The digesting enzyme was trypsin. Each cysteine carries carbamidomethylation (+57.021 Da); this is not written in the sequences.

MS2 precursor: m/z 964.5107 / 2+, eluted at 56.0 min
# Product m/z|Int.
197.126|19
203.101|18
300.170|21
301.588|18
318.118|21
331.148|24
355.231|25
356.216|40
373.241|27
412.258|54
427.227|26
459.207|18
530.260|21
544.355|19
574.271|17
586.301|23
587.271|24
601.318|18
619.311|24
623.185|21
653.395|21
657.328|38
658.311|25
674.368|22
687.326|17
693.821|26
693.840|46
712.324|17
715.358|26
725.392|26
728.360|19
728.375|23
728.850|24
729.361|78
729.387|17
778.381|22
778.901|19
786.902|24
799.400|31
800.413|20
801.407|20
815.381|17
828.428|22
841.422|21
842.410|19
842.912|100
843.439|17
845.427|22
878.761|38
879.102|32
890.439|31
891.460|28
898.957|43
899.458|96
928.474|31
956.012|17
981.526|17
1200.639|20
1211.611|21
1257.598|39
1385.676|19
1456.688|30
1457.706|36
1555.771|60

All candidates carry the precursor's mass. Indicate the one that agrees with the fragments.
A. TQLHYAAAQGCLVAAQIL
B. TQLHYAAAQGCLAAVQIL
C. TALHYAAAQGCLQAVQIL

Select C (TALHYAAAQGCLQAVQIL). Per candidate, the matched b and y ions number 5 for A, 8 for B and 14 for C.

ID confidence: 0.99
Explained peaks:
355.231 y3-H2O
356.216 y3-NH3
373.241 y3
427.227 int QAVQ
586.301 b5
657.328 b6
728.375 b7
728.850 b14²⁺
778.381 b15²⁺
799.400 b8
842.410 b16²⁺
890.439 b17-NH3²⁺
898.957 b17²⁺
956.012 prec-NH3²⁺
1200.639 y11
1257.598 b12
1385.676 b13
1456.688 b14
1555.771 b15